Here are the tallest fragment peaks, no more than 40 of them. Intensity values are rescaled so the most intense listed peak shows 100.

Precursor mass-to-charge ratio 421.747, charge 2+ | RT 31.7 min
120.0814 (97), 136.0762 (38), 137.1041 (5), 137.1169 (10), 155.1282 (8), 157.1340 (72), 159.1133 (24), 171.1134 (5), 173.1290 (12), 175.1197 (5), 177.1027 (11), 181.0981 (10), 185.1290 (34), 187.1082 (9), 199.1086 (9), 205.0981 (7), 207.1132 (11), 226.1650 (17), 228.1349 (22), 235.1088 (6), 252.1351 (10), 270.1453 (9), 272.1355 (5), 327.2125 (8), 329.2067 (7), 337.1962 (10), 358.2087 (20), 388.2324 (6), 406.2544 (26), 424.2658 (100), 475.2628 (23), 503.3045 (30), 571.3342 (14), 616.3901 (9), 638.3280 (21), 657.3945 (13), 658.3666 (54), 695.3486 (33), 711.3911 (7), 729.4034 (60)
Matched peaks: 155.1282 -> y1 | 226.1650 -> y2 | 327.2125 -> y3 | 424.2658 -> y4 | 571.3342 -> y5 | 658.3666 -> y6 | 729.4034 -> y7 | 185.1290 -> b2 | 137.1169 -> y1-H2O | 406.2544 -> y4-H2O | 711.3911 -> y7-H2O | 157.1340 -> a2 | 171.1134 -> int(PT-CO) | 181.0981 -> int(PT-H2O) | 199.1086 -> int(PT) | 207.1132 -> int(SF-CO) | 235.1088 -> int(SF) | 252.1351 -> int(PTA-H2O) | 270.1453 -> int(PTA) | 120.0814 -> immonium F
Proposed peptide: IASFPTAK[Label:13C(6)15N(2)] [99%]
Mods: a heavy SILAC label on K8
Molecular formula: C33[13C]6H63N7[15N]2O11
Calculated mass: 841.4789 Da
Share of listed intensity explained: 65%
Backbone bonds with an ion: 7 of 7
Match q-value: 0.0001
Measured neutral mass: 841.479 Da

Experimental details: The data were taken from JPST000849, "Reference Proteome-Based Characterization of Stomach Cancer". The sample material stems from Homo sapiens. The peptides come from proteins digested with trypsin. The instrument in this experiment was Q Exactive; ions were fragmented by HCD.